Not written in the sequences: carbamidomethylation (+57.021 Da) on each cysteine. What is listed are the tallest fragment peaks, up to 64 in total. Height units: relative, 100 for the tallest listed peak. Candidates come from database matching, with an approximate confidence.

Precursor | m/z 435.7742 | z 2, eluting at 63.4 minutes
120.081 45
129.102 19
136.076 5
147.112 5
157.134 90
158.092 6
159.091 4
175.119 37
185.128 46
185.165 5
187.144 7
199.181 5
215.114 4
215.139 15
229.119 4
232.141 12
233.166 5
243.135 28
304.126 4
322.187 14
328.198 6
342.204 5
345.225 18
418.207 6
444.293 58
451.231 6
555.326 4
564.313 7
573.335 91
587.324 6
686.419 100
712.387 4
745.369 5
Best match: AIIEVLGR
Probability: 99%
Elemental formula: C39H71N11O11
Calculated mass: 869.5335 Da
Error: +0.5 ppm
Intensity explained: 77%
Cleavages seen: 6 of 7
Species: Solanum lycopersicum
Observed mass: 869.534 Da
Explained peaks:
120.081 45 none
129.102 19 none
136.076 5 none
147.112 5 none
157.134 90 a2
158.092 6 y1-NH3
159.091 4 none
175.119 37 y1
185.128 46 b2
185.165 5 none
187.144 7 none
199.181 5 none
215.114 4 y2-NH3
215.139 15 IE-CO internal
229.119 4 EV internal
232.141 12 y2
233.166 5 none
243.135 28 IE internal
304.126 4 none
322.187 14 none
328.198 6 y3-NH3
342.204 5 IEV internal
345.225 18 y3
418.207 6 none
444.293 58 y4
451.231 6 none
555.326 4 y5-H2O
564.313 7 none
573.335 91 y5
587.324 6 none
686.419 100 y6
712.387 4 none
745.369 5 none

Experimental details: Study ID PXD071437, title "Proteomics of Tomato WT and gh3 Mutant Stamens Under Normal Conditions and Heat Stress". Organism of origin: Solanum lycopersicum. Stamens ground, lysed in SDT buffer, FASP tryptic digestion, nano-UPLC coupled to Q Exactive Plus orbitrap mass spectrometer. The sample: strain: Micro-Tom; material: stamens from 10 mm floral buds. Cleavage enzyme: trypsin.